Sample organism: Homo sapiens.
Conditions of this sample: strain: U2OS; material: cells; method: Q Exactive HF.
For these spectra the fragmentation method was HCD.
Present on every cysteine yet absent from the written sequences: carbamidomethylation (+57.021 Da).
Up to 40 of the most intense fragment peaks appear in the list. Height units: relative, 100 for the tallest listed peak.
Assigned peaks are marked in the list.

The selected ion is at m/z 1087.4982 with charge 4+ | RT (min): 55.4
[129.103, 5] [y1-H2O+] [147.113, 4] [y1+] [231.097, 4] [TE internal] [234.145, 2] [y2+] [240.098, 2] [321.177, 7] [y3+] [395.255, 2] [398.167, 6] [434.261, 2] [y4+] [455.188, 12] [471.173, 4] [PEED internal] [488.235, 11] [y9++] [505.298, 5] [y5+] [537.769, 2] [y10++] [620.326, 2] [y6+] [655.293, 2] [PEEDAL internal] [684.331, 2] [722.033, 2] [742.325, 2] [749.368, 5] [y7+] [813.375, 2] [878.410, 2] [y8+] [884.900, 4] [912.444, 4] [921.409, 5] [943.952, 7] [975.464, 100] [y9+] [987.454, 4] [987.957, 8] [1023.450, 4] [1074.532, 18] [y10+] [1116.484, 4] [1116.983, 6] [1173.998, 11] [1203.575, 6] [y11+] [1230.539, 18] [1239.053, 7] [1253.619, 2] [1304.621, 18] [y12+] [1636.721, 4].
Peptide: [Acetyl]-EQRYRLNTNQGEYEREDNYGEDIKTEVPEEDALSSK
Estimated probability: 90%
Alternatives: none
PTMs: acetylation on the N-terminus | Monoisotopic mass: 4345.9847 Da | Precursor mass error: -4.8 ppm | Explained intensity: 62% | Bond coverage: 12 of 35 | Order not shown by the fragments: E1-K24